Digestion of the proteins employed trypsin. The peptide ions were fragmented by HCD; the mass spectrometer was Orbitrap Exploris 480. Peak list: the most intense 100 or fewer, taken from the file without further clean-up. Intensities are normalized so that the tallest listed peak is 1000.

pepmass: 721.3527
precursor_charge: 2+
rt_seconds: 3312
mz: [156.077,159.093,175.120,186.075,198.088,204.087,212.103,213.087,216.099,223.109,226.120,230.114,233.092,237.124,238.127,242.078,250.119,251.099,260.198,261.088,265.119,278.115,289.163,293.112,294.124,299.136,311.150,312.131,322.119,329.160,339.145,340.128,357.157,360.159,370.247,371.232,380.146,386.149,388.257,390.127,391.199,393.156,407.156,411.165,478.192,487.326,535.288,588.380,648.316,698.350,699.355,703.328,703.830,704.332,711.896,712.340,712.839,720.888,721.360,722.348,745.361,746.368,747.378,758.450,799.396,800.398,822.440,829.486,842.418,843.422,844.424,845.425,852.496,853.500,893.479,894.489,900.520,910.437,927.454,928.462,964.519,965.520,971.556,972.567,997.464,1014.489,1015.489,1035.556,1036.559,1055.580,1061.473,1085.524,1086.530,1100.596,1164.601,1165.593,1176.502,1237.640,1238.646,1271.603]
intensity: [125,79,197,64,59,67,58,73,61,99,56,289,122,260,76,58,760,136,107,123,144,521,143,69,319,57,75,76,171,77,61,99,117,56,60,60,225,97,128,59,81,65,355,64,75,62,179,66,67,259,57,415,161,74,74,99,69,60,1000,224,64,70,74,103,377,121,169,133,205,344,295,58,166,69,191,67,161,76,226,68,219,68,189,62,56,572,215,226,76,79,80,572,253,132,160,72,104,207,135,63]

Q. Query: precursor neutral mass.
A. 1440.691 Da, from (m/z − 1.00728) × 2.

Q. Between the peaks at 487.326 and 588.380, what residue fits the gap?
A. For a gap of 101.054, the match is threonine (T), with residue mass 101.048.

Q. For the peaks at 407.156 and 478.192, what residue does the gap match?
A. Difference 71.036, in line with alanine (A) (residue mass 71.037).

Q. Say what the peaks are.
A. {"260.198": "y2", "388.257": "y3", "487.326": "y4", "588.380": "y5", "822.440": "y7", "893.479": "y8", "964.519": "y9", "1035.556": "y10", "1164.601": "y11", "278.115": "b2", "407.156": "b3", "478.192": "b4", "370.247": "y3-H2O", "371.232": "y3-NH3", "829.486": "y8-CH4SO", "900.520": "y9-CH4SO", "971.556": "y10-CH4SO", "1100.596": "y11-CH4SO", "261.088": "b2-NH3", "390.127": "b3-NH3", "250.119": "a2", "721.360": "prec^2", "212.103": "int AAS-H2O", "230.114": "int AAS", "894.489": "y8 iso1", "965.520": "y9 iso1", "972.567": "y10-CH4SO iso1", "1036.559": "y10 iso1"}

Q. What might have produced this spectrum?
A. NYEAAASM[Oxidation]TVQLK
Confidence: confident, 99%
Other candidates: none in contention
Likely co-fragmented peptide: TYDGC[Carbamidomethyl]PPPFDNR, charge 2, m/z 719.81; its peaks: y1 175.120, b2 265.119, y2 289.163, b3 380.146, y5 648.316, y6 745.361, y7 842.418